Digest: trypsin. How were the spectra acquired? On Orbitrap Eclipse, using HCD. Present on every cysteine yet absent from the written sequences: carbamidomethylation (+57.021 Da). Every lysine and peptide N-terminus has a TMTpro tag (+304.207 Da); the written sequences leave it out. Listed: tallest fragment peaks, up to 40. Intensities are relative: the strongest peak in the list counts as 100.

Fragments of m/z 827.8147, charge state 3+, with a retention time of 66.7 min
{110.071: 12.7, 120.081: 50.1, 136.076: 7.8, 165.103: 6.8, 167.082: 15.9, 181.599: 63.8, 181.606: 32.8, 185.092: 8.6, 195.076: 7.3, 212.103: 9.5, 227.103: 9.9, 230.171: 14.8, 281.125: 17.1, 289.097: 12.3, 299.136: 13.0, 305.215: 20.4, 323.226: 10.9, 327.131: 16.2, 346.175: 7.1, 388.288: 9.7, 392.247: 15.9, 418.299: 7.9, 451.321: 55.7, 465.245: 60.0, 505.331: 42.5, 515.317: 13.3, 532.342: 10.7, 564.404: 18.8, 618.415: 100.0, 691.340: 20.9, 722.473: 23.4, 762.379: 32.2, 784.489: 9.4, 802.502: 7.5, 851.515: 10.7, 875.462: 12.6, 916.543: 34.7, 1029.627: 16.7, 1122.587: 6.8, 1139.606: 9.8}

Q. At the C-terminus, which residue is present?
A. Lysine, K.

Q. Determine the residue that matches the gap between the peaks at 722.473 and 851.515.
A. The two peaks differ by 129.042; this matches glutamate (E), residue mass 129.043.

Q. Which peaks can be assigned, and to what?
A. 451.32 [y1 +K]; 564.40 [y2 +L]; 722.47 [y4 +GT]; 851.52 [y5 +E]; 1139.61 [y7 +CQ]; 392.25 [b1 +S]; 505.33 [b2 +I]; 618.42 [b3 +L]; 802.50 [b5 +PS]; 916.54 [b6 +N]; 1029.63 [b7 +L]; 1122.59 [y7-NH3]; 784.49 [b5-H2O]; 167.08 [PS-H2O internal]; 185.09 [PS internal]; 281.13 [PSN-H2O internal]; 289.10 [CQ internal]; 299.14 [PSN internal]; 305.22 [whole tag]

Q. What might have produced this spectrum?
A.
* SILPSNLLTVCQEGTLK: secure, 99%

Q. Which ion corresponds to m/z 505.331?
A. m/z 505.331 is assigned as b2, that is, the first 2 residues (SI), charge 1+.

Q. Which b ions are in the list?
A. b1, b2, b3, b5, b6 and b7.

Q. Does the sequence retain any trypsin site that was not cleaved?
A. No.